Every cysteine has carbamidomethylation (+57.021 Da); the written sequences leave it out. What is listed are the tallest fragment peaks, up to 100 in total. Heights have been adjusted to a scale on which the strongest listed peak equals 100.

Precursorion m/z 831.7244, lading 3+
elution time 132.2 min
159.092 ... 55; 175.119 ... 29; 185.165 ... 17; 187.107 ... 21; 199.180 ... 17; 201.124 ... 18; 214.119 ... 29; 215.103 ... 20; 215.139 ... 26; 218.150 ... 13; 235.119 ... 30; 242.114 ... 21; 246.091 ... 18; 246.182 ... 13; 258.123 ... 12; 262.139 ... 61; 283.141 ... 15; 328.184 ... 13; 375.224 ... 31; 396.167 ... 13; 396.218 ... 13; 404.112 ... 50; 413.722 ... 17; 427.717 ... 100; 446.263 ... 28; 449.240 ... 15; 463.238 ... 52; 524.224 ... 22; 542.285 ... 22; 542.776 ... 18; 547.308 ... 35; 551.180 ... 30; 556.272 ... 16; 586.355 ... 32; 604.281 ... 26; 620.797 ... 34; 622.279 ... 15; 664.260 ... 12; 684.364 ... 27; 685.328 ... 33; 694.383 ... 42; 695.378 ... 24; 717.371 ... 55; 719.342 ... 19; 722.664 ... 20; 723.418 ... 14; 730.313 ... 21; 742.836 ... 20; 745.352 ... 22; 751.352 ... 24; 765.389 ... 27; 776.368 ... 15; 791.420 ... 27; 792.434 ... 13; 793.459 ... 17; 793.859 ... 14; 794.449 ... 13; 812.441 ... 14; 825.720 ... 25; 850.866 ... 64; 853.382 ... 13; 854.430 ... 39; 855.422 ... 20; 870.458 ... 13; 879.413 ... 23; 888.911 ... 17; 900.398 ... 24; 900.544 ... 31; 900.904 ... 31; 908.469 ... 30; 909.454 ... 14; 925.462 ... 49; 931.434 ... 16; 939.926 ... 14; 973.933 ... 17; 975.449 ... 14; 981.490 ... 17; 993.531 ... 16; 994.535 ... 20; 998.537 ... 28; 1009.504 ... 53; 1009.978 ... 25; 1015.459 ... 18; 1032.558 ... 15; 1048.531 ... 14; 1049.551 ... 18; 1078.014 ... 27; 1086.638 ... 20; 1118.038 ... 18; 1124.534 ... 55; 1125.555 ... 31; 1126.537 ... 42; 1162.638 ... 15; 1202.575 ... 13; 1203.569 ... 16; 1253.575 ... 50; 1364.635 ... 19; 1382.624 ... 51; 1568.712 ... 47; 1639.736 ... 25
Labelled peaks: y2 = 262.139 | y3 = 375.224 | y4 = 446.263 | y5 = 547.308 | y6 = 694.383 | y7 = 793.459 | y8 = 908.469 | y9 = 1009.504 | y10 = 1124.534 | y11 = 1253.575 | y12 = 1382.624 | y13 = 1568.712 | y14 = 1639.736 | y15 2+ = 888.911 | y19 2+ = 1078.014 | y20 2+ = 1126.537 | b2 = 242.114 | b6 = 604.281 | b7 = 717.371 | b8 = 854.430 | b8 2+ = 427.717 | b9 = 925.462 | b9 2+ = 463.238 | b10 2+ = 556.272 | b11 2+ = 620.797 | b12 2+ = 685.328 | b13 2+ = 742.836 | b15 2+ = 850.866 | b16 2+ = 900.398 | b17 2+ = 973.933 | y12-H2O = 1364.635 | y20-NH3 2+ = 1118.038 | b5-H2O 2+ = 258.123 | b18-H2O 2+ = 1015.459 | a2 = 214.119 | parent-H2O 3+ = 825.720 | internal DV-CO = 187.107 | internal DV = 215.103 | internal PH = 235.119 | internal HAWE = 524.224 | W immonium = 159.092 | b16 2+ 13C = 900.904
Proposed sequence: [Formyl]-NVPHGAIHAWEEDTDVFTAIDK
P(correct): 0.40
Not ruled out: n/a
Measured neutral mass: 2492.151 Da

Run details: This sample is of Aquifex aeolicus origin. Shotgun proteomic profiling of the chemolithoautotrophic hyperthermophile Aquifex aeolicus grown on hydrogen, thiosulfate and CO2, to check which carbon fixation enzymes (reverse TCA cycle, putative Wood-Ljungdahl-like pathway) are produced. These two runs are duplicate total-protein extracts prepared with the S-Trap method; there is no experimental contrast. The sample: strain: VF5; material: cells; medium: SME mineral medium with thiosulfate under H2/CO2; time: late exponential phase; extract: total protein extract (5% SDS), S-Trap digestion. The digesting enzyme was trypsin. MS/MS on Q Exactive, fragmentation by HCD.